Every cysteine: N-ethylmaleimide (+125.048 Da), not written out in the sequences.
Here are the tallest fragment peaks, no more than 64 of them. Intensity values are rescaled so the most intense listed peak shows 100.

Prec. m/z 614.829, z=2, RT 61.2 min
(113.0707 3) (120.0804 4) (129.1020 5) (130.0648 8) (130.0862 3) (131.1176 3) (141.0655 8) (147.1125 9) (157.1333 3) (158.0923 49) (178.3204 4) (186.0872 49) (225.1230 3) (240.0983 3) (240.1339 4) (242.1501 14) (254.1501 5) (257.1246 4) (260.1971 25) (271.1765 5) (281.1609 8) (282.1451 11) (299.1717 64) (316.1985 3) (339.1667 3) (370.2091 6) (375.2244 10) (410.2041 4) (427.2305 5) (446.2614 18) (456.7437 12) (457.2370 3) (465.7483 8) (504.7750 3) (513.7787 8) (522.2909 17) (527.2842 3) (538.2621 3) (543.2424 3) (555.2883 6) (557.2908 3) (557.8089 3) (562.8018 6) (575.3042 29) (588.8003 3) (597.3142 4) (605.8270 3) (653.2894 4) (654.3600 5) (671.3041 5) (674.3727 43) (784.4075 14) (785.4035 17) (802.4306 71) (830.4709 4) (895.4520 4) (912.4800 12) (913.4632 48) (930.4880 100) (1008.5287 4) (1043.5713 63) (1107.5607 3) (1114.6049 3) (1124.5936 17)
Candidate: NALQQVEADLK (prob. 99%)
Modified residues: none
Chemical formula: C52H89N15O19
Calculated monoisotopic mass: 1227.6459 Da
Matched intensity: 85%
Bonds covered: 10 of 10
Precursor neutral mass: 1227.643 Da
Order taken from the database: none
Fragment ions: y8 at 930.4880, y7 at 802.4306, b3 at 299.1717, y9 at 1043.5713, a2 at 158.0923, b2 at 186.0872, y8-NH3 at 913.4632, y6 at 674.3727, y5 at 575.3042, y2 at 260.1971, y4 at 446.2614, y7-NH3 at 785.4035, y9²⁺ at 522.2909, internal LQ at 242.1501, y8-H2O²⁺ at 456.7437, y8-H2O at 912.4800, b3-NH3 at 282.1451, y3 at 375.2244, y1 at 147.1125, b3-H2O at 281.1609, y8²⁺ at 465.7483, y9-NH3²⁺ at 513.7787, b5 at 555.2883, internal LQQ at 370.2091, b4 at 427.2305, y1-H2O at 129.1020, a3 at 271.1765, b6 at 654.3600, b4-NH3 at 410.2041, internal QQ at 257.1246, y5-H2O at 557.2908, y8-NH3²⁺ at 457.2370, b5-NH3 at 538.2621, y1-NH3 at 130.0862, precursor-H2O²⁺ at 605.8270, y10 at 1114.6049, y10²⁺ at 557.8089

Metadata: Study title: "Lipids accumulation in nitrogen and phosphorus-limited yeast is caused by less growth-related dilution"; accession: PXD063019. The study's record names Yarrowia lipolytica and Rhodotorula toruloides. Sample details: strain: IFO0880; material: cells; method: label-free data-dependent acquisition, Orbitrap Fusion Lumos. The peptides result from digestion with trypsin. Peptide fragmentation: HCD.